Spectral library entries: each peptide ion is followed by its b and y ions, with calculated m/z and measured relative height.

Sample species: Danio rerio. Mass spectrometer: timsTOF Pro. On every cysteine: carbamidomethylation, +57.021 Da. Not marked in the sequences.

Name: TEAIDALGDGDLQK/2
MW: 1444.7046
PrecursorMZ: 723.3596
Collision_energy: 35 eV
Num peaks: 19
231.098 49 b2
275.171 12 y2
302.135 48 b3
388.255 35 y3
415.219 49 b4
503.282 21 y4
530.246 21 b5
560.304 38 y5
601.283 39 b6
675.331 38 y6
714.367 25 b7
732.352 100 y7
771.388 23 b8
845.436 30 y8
886.415 5 b9
916.473 22 y9
1031.500 19 y10
1144.584 5 y11
1215.622 5 y12

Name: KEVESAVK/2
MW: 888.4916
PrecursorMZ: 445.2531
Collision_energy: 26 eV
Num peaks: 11
246.181 37 y2
317.218 20 y3
357.213 38 b3
404.250 72 y4
486.256 37 b4
533.293 33 y5
573.288 25 b5
632.361 78 y6
644.325 71 b6
743.393 34 b7
761.404 100 y7

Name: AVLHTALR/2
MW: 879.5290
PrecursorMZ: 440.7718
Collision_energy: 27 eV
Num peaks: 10
284.197 6 b3
288.203 4 y2
359.240 17 y3
421.256 4 b4
460.288 100 y4
522.303 8 b5
597.347 34 y5
706.425 5 b7
710.431 14 y6
809.499 1 y7

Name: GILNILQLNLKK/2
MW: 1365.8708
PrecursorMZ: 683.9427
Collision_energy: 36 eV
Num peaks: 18
275.208 13 y2
284.197 18 b3
388.292 11 y3
398.240 19 b4
502.335 21 y4
511.324 15 b5
615.419 28 y5
624.408 2 b6
743.477 42 y6
752.466 2 b7
856.561 100 y7
865.551 2 b8
969.646 34 y8
979.594 1 b9
1083.688 35 y9
1092.678 1 b10
1196.772 15 y10
1220.772 1 b11

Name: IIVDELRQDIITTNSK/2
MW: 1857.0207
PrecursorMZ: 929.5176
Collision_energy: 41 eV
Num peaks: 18
227.175 73 b2
326.244 31 b3
348.188 99 y3
441.271 66 b4
449.235 53 y4
550.283 65 y5
570.313 27 b5
663.367 72 y6
776.451 100 y7
839.499 15 b7
891.478 31 y8
1019.537 31 y9
1082.584 54 b9
1175.638 24 y10
1195.668 38 b10
1288.722 49 y11
1308.752 27 b11
1409.800 12 b12

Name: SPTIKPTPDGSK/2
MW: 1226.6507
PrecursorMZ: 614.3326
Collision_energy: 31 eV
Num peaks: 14
286.140 80 b3
291.166 80 y3
399.224 88 b4
406.193 68 y4
503.246 53 y5
527.319 63 b5
604.294 82 y6
624.372 75 b6
701.346 100 y7
725.419 53 b7
829.441 70 y8
937.499 42 b9
942.525 72 y9
1043.573 65 y10

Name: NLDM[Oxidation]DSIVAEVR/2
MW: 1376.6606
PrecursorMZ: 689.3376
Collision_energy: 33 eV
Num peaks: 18
228.134 22 b2
274.187 23 y2
343.161 18 b3
403.230 5 y3
474.267 47 y4
490.197 18 b4
573.336 100 y5
605.224 17 b5
686.420 58 y6
692.256 16 b6
773.452 31 y7
805.340 13 b7
888.479 6 y8
904.408 6 b8
1035.514 22 y9
1104.488 19 b10
1150.541 22 y10
1263.625 16 y11

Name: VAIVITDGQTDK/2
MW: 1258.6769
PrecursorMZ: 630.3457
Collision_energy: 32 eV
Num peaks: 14
262.140 9 y2
284.197 100 b3
363.187 11 y3
383.265 49 b4
491.246 21 y4
496.349 40 b5
548.267 62 y5
597.397 38 b6
663.294 10 y6
764.342 43 y7
877.426 64 y8
976.495 100 y9
1089.579 14 y10
1160.616 13 y11

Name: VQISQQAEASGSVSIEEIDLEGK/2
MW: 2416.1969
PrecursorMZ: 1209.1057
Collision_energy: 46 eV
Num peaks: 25
204.134 23 y2
333.177 30 y3
341.218 12 b3
428.250 51 b4
446.261 43 y4
556.309 55 b5
561.288 49 y5
674.372 35 y6
684.367 36 b6
755.405 76 b7
803.415 26 y7
884.447 100 b8
932.457 47 y8
955.484 32 b9
1042.516 46 b10
1045.541 30 y9
1099.538 51 b11
1132.573 33 y10
1186.570 40 b12
1231.642 40 y11
1285.638 32 b13
1372.670 38 b14
1375.695 21 y13
1462.727 9 y14
1533.764 24 y15

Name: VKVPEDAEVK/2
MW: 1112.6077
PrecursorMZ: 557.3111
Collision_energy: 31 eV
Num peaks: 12
228.171 48 b2
246.181 37 y2
327.239 100 b3
375.224 15 y3
446.261 45 y4
561.288 54 y5
668.361 36 b6
690.330 47 y6
787.383 73 y7
868.441 10 b8
886.452 29 y8
967.509 23 b9

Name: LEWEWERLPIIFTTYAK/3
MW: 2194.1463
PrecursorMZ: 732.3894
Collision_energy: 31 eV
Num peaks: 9
381.213 54 y3
515.243 63 b7++
558.256 52 b4
583.309 67 y5
620.311 100 b9++
819.456 50 y13++
843.461 19 y7
956.545 19 y8
1041.538 85 y16++

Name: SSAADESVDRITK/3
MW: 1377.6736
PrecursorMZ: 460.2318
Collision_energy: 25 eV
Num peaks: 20
246.108 19 b3
248.160 25 y2
317.146 25 b4
361.245 10 y3
366.224 13 y6++
409.740 40 y7++
432.173 7 b5
474.261 54 y8++
517.346 58 y4
531.775 85 y9++
561.215 9 b6
567.293 61 y10++
602.812 100 y11++
632.373 73 y5
646.328 42 y12++
731.441 38 y6
818.473 41 y7
947.516 13 y8
1062.543 24 y9
1133.580 9 y10

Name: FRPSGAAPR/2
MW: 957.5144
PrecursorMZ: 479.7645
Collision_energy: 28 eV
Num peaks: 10
272.172 20 y2
304.177 34 b2
414.246 2 y4
471.267 23 y5
545.283 8 b5
558.299 26 y6
616.320 28 b6
655.352 100 y7
687.357 25 b7
784.410 13 b8

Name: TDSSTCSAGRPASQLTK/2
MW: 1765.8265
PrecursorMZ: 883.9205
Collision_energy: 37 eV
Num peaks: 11
361.245 56 y3
391.146 72 b4
489.303 100 y4
576.335 60 y5
652.224 21 b6
744.425 47 y7
900.526 21 y8
957.548 51 y9
1023.416 72 b10
1115.617 21 y11
1275.647 26 y12